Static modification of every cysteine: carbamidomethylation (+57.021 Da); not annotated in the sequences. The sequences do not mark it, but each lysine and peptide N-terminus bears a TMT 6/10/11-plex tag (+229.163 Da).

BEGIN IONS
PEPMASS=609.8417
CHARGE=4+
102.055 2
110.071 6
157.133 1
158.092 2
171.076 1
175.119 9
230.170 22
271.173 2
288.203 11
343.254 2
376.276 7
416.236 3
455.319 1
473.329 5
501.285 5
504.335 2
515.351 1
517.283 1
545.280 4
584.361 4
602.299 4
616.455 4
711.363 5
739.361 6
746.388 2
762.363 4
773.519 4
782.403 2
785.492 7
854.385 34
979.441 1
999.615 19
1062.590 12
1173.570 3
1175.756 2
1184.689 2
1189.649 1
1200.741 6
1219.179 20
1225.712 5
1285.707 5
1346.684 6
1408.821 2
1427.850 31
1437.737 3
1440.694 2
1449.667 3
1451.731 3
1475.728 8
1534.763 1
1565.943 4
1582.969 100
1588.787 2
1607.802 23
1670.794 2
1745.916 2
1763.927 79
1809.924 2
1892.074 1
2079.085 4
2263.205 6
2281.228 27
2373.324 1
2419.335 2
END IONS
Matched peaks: 1582.969 y9; 854.385 b6; 230.170 intact tag; 999.615 y6; 376.276 y1; 739.361 b5; 110.071 H immonium; 711.363 a5; 602.299 b4; 773.519 y4; 545.280 b3; 1565.943 y9-NH3; 584.361 internal PKE; 1437.737 b9; 416.236 b2; 102.055 E immonium; 515.351 y2-NH3; 1892.074 y12; 517.283 a3
Proposed peptide: GEEGHDPKEPEQLRK
Probability correct: 99%
Mods: only the fixed ones
Formula: C97[13C]12H177N26[15N]3O33
Backbone bonds with an ion: 8 of 14
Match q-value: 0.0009
Source protein: Heterogeneous nuclear ribonucleoprotein A3 (HNRNPA3, P51991)
Protein positions: 22-36
Neutral mass: 2435.338 Da

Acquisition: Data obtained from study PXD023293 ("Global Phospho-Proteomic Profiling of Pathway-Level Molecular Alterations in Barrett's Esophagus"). Species of origin: Homo sapiens. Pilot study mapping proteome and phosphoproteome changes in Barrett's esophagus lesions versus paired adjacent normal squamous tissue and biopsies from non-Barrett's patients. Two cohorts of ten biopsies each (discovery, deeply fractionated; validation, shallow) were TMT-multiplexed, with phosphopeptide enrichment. Recorded for this sample: material: esophageal biopsy; multiplexed: Barrett's esophagus, paired adjacent normal and non-Barrett's control biopsies. Cleaved with trypsin. The experiment used Q Exactive HF-X as its mass spectrometer. Fragment peaks have been charge-reduced to 1+ wherever their charge could be determined.